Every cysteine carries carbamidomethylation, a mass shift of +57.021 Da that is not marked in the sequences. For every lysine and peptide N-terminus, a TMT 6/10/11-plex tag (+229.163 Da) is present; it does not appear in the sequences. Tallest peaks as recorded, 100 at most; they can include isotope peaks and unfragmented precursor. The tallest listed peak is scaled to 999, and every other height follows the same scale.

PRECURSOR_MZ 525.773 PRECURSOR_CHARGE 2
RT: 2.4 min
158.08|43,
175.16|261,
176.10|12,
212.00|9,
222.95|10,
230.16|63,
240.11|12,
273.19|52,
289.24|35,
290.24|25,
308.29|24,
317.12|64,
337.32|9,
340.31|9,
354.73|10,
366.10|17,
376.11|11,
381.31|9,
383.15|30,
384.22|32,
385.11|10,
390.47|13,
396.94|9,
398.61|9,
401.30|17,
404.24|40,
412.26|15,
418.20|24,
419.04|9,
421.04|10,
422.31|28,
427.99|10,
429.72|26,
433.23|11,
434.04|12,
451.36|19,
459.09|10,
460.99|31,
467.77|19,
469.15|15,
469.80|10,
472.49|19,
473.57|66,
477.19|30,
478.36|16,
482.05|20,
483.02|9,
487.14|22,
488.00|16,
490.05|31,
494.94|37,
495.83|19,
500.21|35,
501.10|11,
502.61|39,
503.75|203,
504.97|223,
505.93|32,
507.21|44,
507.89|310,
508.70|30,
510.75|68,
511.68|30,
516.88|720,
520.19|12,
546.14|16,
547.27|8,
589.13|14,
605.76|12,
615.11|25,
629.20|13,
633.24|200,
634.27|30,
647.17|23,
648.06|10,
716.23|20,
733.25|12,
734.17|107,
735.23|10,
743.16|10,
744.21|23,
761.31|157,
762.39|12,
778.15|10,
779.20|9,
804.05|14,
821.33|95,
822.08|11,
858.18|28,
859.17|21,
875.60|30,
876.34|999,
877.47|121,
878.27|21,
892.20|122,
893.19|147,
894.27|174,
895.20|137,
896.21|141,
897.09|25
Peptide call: SSTQQDR [almost certain, 98%]
Molecular formula: C38[13C]4H72N13[15N]O17; Intensity explained: 55%; Source protein: Neurobeachin (Nbea, Q9EPN1); Protein's organism: Mus musculus; Measured neutral mass: 1049.531 Da; Stretches of unproven order: none
Peak annotations: y1-17 = 158.08 | y1 = 175.16 | a1 = 289.24 | b1 = 317.12 | b2 = 404.24 | y3 = 418.20 | y3 iso1 = 419.04 | a3 = 477.19 | b3-18 = 487.14 | b3 = 504.97 | b3 iso1 = 505.93 | p-18^2+ = 516.88 | b4-18 = 615.11 | b4 = 633.24 | b4 iso1 = 634.27 | y5 = 647.17 | y5 iso1 = 648.06 | y6-18 = 716.23 | y6 = 734.17 | y6 iso1 = 735.23 | b5-17 = 744.21 | b5 = 761.31 | b5 iso1 = 762.39 | b6 = 876.34 | b6 iso1 = 877.47

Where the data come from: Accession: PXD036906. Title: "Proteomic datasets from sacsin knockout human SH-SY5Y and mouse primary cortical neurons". Sample organism: Mus musculus. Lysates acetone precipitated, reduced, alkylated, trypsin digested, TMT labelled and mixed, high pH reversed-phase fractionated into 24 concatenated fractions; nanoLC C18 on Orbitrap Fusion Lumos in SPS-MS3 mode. The protein sample was treated with trypsin for digestion. The technique used to fragment the peptides was CID. MS2 resolution: low (0.5 m/z tolerance).